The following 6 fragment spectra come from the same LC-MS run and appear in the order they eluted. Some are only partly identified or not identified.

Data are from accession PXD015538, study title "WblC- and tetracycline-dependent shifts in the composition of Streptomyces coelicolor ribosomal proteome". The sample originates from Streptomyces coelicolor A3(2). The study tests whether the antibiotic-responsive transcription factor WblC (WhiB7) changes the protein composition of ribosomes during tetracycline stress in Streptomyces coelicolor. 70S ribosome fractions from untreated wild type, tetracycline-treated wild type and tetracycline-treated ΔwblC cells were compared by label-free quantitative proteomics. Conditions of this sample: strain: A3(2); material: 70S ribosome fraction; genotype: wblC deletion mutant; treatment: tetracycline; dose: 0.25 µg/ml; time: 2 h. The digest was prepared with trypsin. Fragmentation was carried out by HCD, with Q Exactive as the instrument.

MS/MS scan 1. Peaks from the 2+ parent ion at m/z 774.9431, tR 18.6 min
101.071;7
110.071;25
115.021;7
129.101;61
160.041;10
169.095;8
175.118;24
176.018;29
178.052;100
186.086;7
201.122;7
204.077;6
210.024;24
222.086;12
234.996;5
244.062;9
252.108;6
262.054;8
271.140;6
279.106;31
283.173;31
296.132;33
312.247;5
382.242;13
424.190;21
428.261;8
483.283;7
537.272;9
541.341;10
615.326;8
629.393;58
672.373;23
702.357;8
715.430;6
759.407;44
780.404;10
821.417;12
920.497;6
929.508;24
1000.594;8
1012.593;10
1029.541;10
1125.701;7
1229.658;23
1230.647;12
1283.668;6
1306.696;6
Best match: TH[Carbamidomethyl]QIGQVVPGKVTK - speculative
Precursor neutral mass: 1547.872 Da
Fragment assignments: [(629.393, "y6"), (1012.593, "y10"), (1125.701, "y11"), (296.132, "b2"), (424.190, "b3"), (537.272, "b4"), (821.417, "b7"), (920.497, "b8"), (129.101, "y1-H2O"), (283.173, "internal-PGK"), (382.242, "internal-VPGK"), (101.071, "Q immonium"), (110.071, "H immonium")]

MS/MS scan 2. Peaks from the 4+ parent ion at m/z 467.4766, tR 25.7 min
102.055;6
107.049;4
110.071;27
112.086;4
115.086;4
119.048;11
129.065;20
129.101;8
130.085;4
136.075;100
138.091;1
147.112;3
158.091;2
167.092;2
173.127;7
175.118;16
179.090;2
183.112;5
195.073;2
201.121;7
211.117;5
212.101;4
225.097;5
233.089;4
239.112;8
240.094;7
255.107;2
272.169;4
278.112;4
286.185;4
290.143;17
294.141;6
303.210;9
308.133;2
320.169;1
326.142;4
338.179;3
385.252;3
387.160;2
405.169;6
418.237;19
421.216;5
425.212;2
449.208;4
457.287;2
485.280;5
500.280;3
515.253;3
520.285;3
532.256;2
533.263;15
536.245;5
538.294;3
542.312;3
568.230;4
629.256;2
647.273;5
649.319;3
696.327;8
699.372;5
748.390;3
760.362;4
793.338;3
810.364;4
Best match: EQVTHSLVYNYN[Deamidated]DRK - good
Species: Streptomyces coelicolor
Precursor neutral mass: 1865.877 Da
Fragment assignments: [(147.112, "y1"), (303.210, "y2"), (418.237, "y3"), (533.263, "y4"), (696.327, "y5"), (810.364, "y6"), (129.101, "y1-H2O"), (130.085, "y1-NH3"), (286.185, "y2-NH3"), (515.253, "y4-H2O"), (793.338, "y6-NH3"), (240.094, "b2-H2O"), (102.055, "a1"), (173.127, "internal-VT-CO"), (183.112, "internal-VT-H2O"), (201.121, "internal-VT"), (211.117, "internal-TH-CO"), (225.097, "internal-HS"), (239.112, "internal-TH"), (278.112, "internal-YN"), (308.133, "internal-THS-H2O"), (320.169, "internal-VTH-H2O"), (326.142, "internal-THS"), (338.179, "internal-VTH"), (387.160, "internal-N[Deamidated]DR"), (425.212, "internal-VTHS"), (110.071, "H immonium"), (112.086, "R-NH3 immonium"), (136.075, "Y immonium")]

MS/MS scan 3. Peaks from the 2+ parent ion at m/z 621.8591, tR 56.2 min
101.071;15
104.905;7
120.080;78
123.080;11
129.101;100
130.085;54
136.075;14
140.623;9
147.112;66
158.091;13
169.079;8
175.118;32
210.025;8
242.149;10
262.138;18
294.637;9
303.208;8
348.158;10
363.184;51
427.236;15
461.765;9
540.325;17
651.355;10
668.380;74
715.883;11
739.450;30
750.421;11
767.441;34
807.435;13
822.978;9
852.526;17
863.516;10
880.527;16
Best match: [Carbamyl]-RQVLQVITDK - fair
Precursor neutral mass: 1241.704 Da
Fragment assignments: [(147.112, "y1"), (262.138, "y2"), (363.184, "y3"), (427.236, "b3"), (540.325, "b4"), (668.380, "b5"), (767.441, "b6"), (880.527, "b7"), (129.101, "y1-H2O"), (130.085, "y1-NH3"), (651.355, "b5-NH3"), (750.421, "b6-NH3"), (863.516, "b7-NH3"), (739.450, "a6"), (242.149, "internal-LQ"), (101.071, "Q immonium")]

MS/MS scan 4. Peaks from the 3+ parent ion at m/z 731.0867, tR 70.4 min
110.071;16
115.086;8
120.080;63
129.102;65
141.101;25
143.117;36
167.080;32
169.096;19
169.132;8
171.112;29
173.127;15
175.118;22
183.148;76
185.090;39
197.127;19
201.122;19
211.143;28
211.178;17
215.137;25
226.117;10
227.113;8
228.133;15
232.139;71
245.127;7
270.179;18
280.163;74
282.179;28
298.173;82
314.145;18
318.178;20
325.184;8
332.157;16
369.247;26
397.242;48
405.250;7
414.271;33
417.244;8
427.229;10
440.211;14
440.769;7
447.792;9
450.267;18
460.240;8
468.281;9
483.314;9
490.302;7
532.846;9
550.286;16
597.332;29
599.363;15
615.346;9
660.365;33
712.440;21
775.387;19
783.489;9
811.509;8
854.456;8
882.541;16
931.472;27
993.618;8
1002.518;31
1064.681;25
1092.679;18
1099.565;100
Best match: SRIGK[Carbamidomethyl]LPIAVPAGVDVTIDGR - tentative
Precursor neutral mass: 2190.238 Da
Fragment assignments: [(175.118, "y1"), (232.139, "y2"), (660.365, "y6"), (775.387, "y7"), (931.472, "y9"), (1002.518, "y10"), (1099.565, "y11"), (550.286, "y11²⁺"), (599.363, "b5"), (712.440, "b6"), (405.250, "b7²⁺"), (993.618, "b9"), (1092.679, "b10"), (227.113, "b2-NH3"), (1064.681, "a10"), (226.117, "internal-PAG"), (228.133, "internal-AGV"), (282.179, "internal-PIA"), (325.184, "internal-VPAG"), (440.211, "internal-PAGVD")]

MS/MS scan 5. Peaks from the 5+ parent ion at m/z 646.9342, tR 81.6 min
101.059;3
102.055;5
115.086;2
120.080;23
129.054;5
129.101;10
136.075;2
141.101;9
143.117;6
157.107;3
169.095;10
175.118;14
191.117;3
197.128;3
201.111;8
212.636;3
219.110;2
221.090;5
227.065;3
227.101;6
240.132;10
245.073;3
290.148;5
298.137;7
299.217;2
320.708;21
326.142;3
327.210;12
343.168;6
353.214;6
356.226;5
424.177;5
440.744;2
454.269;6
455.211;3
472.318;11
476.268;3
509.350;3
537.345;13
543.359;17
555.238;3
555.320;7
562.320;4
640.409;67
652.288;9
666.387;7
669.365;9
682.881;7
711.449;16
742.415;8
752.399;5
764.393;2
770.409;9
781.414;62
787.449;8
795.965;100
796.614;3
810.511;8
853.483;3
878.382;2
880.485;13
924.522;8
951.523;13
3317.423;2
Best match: ARDLVNTPPNDLDPEAFAAVAQAAAKEHGIK as its M+1 isotope - good
Species: Streptomyces coelicolor
Precursor neutral mass: 3229.635 Da (M+1 peak)
Fragment assignments: [(454.269, "y4"), (853.483, "y8"), (924.522, "y9"), (562.320, "y11²⁺"), (682.881, "y14²⁺"), (343.168, "b3"), (555.320, "b5"), (669.365, "b6"), (770.409, "b7"), (129.101, "y1-H2O"), (326.142, "b3-NH3"), (752.399, "b7-H2O"), (742.415, "a7"), (102.055, "E immonium"), (120.080, "F immonium")]

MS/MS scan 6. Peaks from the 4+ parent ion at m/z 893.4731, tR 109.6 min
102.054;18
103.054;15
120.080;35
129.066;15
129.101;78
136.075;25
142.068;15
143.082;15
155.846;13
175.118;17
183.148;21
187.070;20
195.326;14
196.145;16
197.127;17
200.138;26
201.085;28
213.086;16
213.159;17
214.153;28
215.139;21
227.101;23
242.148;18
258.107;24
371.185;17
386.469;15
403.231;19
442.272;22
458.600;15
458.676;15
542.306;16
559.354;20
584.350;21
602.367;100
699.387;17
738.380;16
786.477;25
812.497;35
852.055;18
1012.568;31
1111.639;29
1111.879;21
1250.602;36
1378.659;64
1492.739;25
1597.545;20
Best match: KAAFALPLAEAADAGVVAEGLLLGAYSFDAYKASAK as its M+1 isotope - good
Species: Streptomyces coelicolor
Precursor neutral mass: 3569.863 Da (M+1 peak)
Fragment assignments: [(1250.602, "y11"), (1378.659, "y13"), (200.138, "b2"), (602.367, "b6"), (812.497, "b8"), (442.272, "b9²⁺"), (1012.568, "b10"), (542.306, "b11²⁺"), (699.387, "b15²⁺"), (129.101, "y1-H2O"), (584.350, "b6-H2O"), (242.148, "internal-LGA"), (258.107, "internal-AAD"), (403.231, "internal-AFAL"), (102.054, "E immonium"), (120.080, "F immonium"), (136.075, "Y immonium")]